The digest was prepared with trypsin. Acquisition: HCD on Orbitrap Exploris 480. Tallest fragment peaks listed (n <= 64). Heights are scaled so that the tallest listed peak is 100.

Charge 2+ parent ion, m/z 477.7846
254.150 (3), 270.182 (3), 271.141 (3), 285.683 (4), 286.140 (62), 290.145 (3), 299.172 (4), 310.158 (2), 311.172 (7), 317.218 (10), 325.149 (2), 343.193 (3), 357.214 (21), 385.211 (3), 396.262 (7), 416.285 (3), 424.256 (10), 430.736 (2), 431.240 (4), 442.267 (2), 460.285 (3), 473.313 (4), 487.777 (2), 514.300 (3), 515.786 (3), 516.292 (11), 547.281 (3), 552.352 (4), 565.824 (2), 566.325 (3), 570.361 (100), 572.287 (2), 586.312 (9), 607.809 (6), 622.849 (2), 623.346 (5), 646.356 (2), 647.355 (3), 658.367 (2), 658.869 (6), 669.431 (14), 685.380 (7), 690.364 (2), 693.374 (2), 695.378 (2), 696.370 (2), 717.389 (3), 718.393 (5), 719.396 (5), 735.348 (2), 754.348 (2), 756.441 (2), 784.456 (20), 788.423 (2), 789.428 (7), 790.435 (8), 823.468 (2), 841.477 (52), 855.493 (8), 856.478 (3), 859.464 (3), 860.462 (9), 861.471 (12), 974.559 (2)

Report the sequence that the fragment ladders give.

The precursor appears at m/z 477.7846 with charge 2+; its neutral mass is 953.555 Da.

y-ion ladder, read starting at the C-terminus, from H2O plus a proton (19.018):
y? 317.218: +298.200 = a gap, not read here
y? 416.285: +99.067 = V
y? 473.313: +57.028 = G
y? 570.361: +97.048 = P
y? 669.431: +99.070 = V
y? 784.456: +115.025 = D
y? 841.477: +57.021 = G
From the last y ion to the intact peptide (MH+): 113.08 = L/I

In the b series, reading runs from the N-terminus and begins at a proton (1.007):
b? 286.140: +285.133 = possibly E + R, or V + W
b? 385.211: +99.071 = V
b? 695.378: +310.167 = a gap, not read here
Gap from the last b ion to MH+ - H2O: 241.17 = possibly K + L/I

Across the two ladders, b 695.378 to the complement of y 317.218: 57.03 = G

What the steps support is LGDVPGVG<241.17>; they leave the rest open. L is written for L/I.

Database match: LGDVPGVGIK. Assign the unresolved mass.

The gap of 241.17 is IK, calculated 241.179.
Peptide mass: 953.555 Da (calculated).

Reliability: secure
Interpreted peaks:
  254.150 VPG internal
  270.182 VGI internal
  285.683 y6(2+)
  286.140 b3
  311.172 PGVG internal
  317.218 y3
  357.214 a4
  385.211 b4
  416.285 y4
  424.256 PGVGI internal
  473.313 y5
  570.361 y6
  669.431 y7
  695.378 b8
  784.456 y8
  823.468 y9-18
  841.477 y9
Further peaks fit a co-eluting peptide: IANVGLAAAVKEDR (3+, m/z 476.27): y2 290.145, b3 299.172, y4 547.281, y5 646.356, y6 717.389, y7 788.423, y8 859.464